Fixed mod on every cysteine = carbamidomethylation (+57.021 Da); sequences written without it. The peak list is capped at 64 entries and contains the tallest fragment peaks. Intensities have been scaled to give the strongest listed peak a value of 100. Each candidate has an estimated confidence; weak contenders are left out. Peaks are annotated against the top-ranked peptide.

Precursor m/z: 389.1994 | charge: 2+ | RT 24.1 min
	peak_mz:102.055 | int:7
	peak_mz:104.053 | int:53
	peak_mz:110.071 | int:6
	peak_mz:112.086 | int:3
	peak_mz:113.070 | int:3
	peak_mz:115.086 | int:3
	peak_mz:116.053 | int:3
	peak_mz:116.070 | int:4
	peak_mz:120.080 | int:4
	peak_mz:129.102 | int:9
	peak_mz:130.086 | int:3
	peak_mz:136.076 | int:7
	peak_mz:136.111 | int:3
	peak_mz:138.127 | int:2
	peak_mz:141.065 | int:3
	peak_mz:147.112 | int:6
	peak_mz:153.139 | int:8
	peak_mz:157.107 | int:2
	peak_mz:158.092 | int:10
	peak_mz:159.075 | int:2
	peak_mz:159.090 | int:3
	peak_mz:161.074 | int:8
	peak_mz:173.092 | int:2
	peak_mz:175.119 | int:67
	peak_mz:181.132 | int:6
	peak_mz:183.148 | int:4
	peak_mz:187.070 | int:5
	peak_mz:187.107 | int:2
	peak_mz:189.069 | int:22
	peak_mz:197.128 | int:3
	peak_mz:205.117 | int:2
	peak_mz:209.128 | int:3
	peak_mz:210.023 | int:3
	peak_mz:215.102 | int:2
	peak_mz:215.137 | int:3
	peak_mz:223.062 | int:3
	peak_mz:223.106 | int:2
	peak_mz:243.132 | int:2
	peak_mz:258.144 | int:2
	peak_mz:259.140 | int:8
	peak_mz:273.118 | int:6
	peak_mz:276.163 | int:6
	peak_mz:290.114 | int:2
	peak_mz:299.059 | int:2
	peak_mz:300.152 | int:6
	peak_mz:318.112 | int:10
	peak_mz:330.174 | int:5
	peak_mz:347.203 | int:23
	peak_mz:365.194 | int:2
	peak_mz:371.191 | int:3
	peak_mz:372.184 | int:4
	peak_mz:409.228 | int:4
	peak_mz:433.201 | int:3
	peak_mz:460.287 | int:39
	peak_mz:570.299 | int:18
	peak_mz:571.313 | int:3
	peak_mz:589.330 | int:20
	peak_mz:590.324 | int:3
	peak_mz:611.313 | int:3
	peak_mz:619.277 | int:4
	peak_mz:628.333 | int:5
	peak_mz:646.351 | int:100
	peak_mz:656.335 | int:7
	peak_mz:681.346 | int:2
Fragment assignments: y1 (175.12), y2 (276.16), y3 (347.20), y4 (460.29), y5 (589.33), y6 (646.35), b2 (189.07), b3 (318.11), y1-H2O (157.11), y1-NH3 (158.09), y2-NH3 (259.14), y3-NH3 (330.17), y5-H2O (571.31), a2 (161.07), a3 (290.11), int GE-CO (159.08), int AT (173.09), int GE (187.07), int EL-CO (215.14), int EL (243.13), int GEL (300.15), int GELA (371.19), immonium E (102.06), immonium M (104.05), immonium R-NH3 (112.09)
Sequences that fit:
* MGELATR 99%
Modified residues: none
Chemical formula: C31H56N10O11S
Explained intensity: 71%
Backbone bonds with an ion: 6 of 6

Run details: Protein cleavage by trypsin.